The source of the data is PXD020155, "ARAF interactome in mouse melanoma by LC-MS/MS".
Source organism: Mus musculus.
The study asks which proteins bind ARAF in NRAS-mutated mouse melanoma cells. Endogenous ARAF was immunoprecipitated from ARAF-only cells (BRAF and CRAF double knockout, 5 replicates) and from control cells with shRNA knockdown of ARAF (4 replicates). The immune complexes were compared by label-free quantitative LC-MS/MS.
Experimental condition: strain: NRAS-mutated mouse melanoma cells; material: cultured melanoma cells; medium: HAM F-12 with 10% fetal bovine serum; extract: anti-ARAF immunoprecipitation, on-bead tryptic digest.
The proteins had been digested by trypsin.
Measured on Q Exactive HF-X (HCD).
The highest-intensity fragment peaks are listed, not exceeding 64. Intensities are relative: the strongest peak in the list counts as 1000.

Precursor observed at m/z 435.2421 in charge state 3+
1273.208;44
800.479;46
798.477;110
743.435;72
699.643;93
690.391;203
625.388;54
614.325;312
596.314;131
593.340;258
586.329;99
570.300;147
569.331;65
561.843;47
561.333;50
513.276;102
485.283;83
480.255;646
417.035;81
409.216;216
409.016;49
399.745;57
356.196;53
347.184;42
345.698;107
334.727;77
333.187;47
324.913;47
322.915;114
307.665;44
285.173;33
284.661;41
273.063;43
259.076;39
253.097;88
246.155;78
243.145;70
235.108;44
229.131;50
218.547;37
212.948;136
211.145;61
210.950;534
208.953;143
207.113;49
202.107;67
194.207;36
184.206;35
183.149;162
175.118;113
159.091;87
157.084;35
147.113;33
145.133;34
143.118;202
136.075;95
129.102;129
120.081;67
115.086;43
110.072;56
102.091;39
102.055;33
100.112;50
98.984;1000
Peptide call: DARGLTPLAYAR
ID confidence: 0.99
Modified residues: none
Elemental formula: C57H94N18O17
Calculated monoisotopic mass: 1302.7044 Da
Explained intensity: 36%
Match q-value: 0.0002
Protein: Arf-GAP with GTPase, ANK repeat and PH domain-containing protein 3 (Agap3, Q8VHH5)
Protein positions: 851-862
Peaks accounted for:
1273.208;44 = unknown
800.479;46 = unknown
798.477;110 = unknown
743.435;72 = unknown
699.643;93 = unknown
690.391;203 = y6
625.388;54 = unknown
614.325;312 = b6
596.314;131 = b6-H2O
593.340;258 = y5
586.329;99 = y11-NH3++
570.300;147 = unknown
569.331;65 = unknown
561.843;47 = unknown
561.333;50 = unknown
513.276;102 = b5
485.283;83 = a5
480.255;646 = y4
417.035;81 = unknown
409.216;216 = y3
409.016;49 = unknown
399.745;57 = unknown
356.196;53 = b7++
347.184;42 = b7-H2O++
345.698;107 = y6++
334.727;77 = unknown
333.187;47 = unknown
324.913;47 = unknown
322.915;114 = unknown
307.665;44 = b6++
285.173;33 = unknown
284.661;41 = unknown
273.063;43 = unknown
259.076;39 = unknown
253.097;88 = unknown
246.155;78 = y2
243.145;70 = unknown
235.108;44 = unknown
229.131;50 = y2-NH3
218.547;37 = unknown
212.948;136 = unknown
211.145;61 = unknown
210.950;534 = unknown
208.953;143 = unknown
207.113;49 = unknown
202.107;67 = unknown
194.207;36 = unknown
184.206;35 = unknown
183.149;162 = unknown
175.118;113 = y1
159.091;87 = unknown
157.084;35 = unknown
147.113;33 = unknown
145.133;34 = unknown
143.118;202 = unknown
136.075;95 = immonium Y
129.102;129 = unknown
120.081;67 = unknown
115.086;43 = unknown
110.072;56 = unknown
102.091;39 = unknown
102.055;33 = unknown
100.112;50 = unknown
98.984;1000 = unknown